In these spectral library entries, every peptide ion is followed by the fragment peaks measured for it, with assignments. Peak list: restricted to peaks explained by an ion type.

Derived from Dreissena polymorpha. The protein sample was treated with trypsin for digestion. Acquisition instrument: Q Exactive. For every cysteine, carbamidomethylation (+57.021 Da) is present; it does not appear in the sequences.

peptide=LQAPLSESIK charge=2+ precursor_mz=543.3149
(84.04 8%) immonium E-H2O
(84.08 24%) immonium K-NH3
(86.10 100%) immonium L/I
(101.07 5%) immonium Q
(102.06 4%) immonium E
(129.10 29%) y1-H2O
(130.09 5%) y1-NH3
(147.11 9%) y1
(172.11 2%) QA-CO internal
(183.15 5%) PL-CO internal
(200.10 2%) QA internal
(211.14 2%) PL internal
(214.15 2%) a2
(225.12 12%) b2-NH3
(242.15 44%) b2
(313.19 10%) b3
(347.23 5%) y3
(387.22 7%) y7²⁺
(427.22 2%) PLSE internal
(476.27 2%) y4
(477.77 4%) y9-H2O²⁺
(514.25 4%) PLSES internal
(773.44 33%) y7
(826.47 2%) y8-H2O
(844.48 34%) y8
(955.50 4%) y9-NH3
Probability correct: 0.99

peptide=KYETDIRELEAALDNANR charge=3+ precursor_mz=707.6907
(175.12 30%) y1
(274.15 6%) b2-H2O
(292.17 8%) b2
(474.24 51%) y4
(589.27 16%) y5
(637.28 10%) b5
(702.01 7%) precursor-NH3³⁺
(742.89 100%) y13²⁺
(773.39 13%) y7
(800.41 7%) y14²⁺
(842.42 6%) y15-NH3²⁺
(844.43 21%) y8
(850.93 23%) y15²⁺
(906.44 9%) y16-H2O²⁺
(906.94 11%) y16-NH3²⁺
(915.46 56%) y16²⁺
(973.47 11%) y9
(988.48 13%) y17-NH3²⁺
(996.99 85%) y17²⁺
(1215.60 6%) y11
Probability correct: 0.99

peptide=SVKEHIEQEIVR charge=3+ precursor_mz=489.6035
(102.06 22%) immonium E
(110.07 73%) immonium H
(112.09 9%) immonium R-NH3
(158.09 25%) y1-NH3
(159.11 94%) a2
(175.12 100%) y1
(187.11 8%) b2
(274.19 8%) y2
(387.27 11%) y3
(512.28 21%) y8²⁺
(516.31 18%) y4
(553.31 18%) a5
(581.30 30%) b5
(640.85 8%) y10²⁺
(644.37 40%) y5
(755.40 8%) y6-H2O
(773.42 67%) y6
(886.49 23%) y7
Probability correct: 0.99